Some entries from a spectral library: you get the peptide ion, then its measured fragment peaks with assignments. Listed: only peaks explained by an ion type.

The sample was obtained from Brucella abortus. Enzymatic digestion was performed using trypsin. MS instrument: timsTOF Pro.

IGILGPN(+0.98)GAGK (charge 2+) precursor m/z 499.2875
284.1949|5 (b3)
332.1901|31 (y4)
341.2193|12 (int(GILG))
447.2242|15 (y5)
544.2716|45 (y6)
601.2936|100 (y7)
714.3809|83 (y8)
884.4858|23 (y10)
Reliability: 85%
Other candidates: LGLIGPN(+0.98)GAGK 10%